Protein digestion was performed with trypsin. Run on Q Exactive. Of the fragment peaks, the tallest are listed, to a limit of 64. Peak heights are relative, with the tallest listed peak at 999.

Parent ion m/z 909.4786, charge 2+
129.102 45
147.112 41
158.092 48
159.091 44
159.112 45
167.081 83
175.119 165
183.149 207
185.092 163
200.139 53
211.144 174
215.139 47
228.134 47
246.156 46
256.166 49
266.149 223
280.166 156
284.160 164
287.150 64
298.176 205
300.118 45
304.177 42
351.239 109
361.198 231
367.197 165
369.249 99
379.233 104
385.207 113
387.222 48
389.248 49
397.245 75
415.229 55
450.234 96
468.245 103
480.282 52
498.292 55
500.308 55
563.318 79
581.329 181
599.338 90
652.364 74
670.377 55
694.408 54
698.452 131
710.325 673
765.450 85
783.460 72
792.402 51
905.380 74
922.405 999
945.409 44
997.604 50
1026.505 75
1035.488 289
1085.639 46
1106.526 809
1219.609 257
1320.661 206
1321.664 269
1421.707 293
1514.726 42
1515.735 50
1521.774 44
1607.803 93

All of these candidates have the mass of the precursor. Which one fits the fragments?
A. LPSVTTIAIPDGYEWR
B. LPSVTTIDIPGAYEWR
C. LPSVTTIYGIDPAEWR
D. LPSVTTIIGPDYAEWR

A
Looking at matched b and y ions, we get 16 for A, 12 for B, 12 for C and 12 for D.

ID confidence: 99%
Ions assigned:
y1: 175.119
y2: 361.198
y5: 710.325
y7: 922.405
y8: 1035.488
y9: 1106.526
y10: 1219.609
y11: 1320.661
y12: 1421.707
y14: 1607.803
b2: 211.144
b3: 298.176
b4: 397.245
b5: 498.292
b6: 599.338
b8: 783.460
y1-NH3: 158.092
y7-NH3: 905.380
b3-H2O: 280.166
b4-H2O: 379.233
b5-H2O: 480.282
b6-H2O: 581.329
b7-H2O: 694.408
b8-H2O: 765.450
a2: 183.149
a4: 369.249
internal PS-H2O: 167.081
internal PS: 185.092
internal TI: 215.139
internal PSV-H2O: 266.149
internal PSV: 284.160
internal PSVT: 385.207
internal TTIA: 387.222
immonium W: 159.091
y11 isotope: 1321.664